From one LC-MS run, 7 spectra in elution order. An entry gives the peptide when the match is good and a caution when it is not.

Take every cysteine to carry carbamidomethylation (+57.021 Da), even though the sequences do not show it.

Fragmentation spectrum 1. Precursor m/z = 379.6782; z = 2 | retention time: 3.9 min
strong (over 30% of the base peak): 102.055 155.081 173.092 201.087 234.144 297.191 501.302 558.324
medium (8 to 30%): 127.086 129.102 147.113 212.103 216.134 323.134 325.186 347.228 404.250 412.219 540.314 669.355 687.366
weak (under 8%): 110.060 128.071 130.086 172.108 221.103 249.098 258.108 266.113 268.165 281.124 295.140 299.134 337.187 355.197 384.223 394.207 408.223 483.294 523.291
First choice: unidentified
Several fragments fit a peptide of similar m/z: AEGPGLSK [z=2] - 147.113 -> y1, 201.087 -> b2, 234.144 -> y2, 258.108 -> b3, 347.228 -> y3, 404.250 -> y4, 501.302 -> y5, 558.324 -> y6, 687.366 -> y7

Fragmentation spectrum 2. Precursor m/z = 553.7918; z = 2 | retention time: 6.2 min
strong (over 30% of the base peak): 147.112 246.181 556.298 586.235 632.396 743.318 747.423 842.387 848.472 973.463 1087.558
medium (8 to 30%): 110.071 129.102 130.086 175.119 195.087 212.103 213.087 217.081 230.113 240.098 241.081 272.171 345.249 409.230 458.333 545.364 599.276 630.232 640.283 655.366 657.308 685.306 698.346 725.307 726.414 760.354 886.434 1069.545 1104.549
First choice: no reliable match

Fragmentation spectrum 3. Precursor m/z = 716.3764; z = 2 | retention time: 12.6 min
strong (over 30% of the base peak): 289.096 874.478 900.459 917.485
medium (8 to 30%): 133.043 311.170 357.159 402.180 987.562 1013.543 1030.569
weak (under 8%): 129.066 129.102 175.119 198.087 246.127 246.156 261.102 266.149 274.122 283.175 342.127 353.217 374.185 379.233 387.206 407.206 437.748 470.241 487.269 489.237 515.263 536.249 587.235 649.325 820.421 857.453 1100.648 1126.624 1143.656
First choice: no confident match

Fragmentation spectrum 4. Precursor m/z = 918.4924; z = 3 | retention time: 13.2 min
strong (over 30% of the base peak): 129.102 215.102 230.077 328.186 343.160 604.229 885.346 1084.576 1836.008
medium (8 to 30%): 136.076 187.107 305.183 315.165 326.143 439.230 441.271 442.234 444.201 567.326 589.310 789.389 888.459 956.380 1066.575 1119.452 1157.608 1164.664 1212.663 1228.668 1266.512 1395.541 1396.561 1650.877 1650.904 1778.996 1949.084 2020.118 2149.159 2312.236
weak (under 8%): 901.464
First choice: none found

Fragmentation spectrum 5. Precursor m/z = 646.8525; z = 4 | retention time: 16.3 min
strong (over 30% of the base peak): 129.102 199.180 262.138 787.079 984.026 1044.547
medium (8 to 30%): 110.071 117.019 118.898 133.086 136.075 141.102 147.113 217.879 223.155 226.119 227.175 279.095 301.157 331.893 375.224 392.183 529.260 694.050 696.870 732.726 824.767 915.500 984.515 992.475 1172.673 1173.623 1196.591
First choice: ILYDLHSEVQTLKDDVNILLDK
P(correct): 90%
Also possible: -
Modifications: none
Matched intensity: 61%
Backbone bonds with an ion: 9 of 21
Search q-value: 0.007
Peak identities: 110.071 -> immonium H, 129.102 -> y1-H2O, 136.075 -> immonium Y, 147.113 -> y1, 199.180 -> a2, 227.175 -> b2, 262.138 -> y2, 279.095 -> int(YD), 375.224 -> y3, 392.183 -> int(LYD), 694.050 -> y18^3+, 915.500 -> y16^2+, 984.026 -> y17^2+, 1044.547 -> y9, 1172.673 -> y10

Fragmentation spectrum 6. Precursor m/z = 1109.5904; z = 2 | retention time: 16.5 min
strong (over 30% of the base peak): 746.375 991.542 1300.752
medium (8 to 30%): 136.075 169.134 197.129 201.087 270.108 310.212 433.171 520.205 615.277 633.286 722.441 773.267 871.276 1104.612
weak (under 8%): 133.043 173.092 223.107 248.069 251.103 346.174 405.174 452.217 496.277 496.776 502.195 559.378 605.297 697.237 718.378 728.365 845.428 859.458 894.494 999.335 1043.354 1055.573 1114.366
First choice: none found

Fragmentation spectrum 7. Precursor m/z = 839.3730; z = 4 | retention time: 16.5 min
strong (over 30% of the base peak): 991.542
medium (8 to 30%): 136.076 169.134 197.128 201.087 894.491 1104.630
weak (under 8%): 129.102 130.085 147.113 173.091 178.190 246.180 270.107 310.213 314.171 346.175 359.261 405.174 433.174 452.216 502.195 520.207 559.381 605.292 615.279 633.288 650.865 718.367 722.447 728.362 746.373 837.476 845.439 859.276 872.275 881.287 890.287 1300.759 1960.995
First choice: no confident match

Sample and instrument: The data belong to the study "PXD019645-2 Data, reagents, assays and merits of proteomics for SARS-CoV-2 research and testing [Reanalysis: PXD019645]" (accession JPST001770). Digestion was done with trypsin. The instrument used was Orbitrap Fusion Lumos.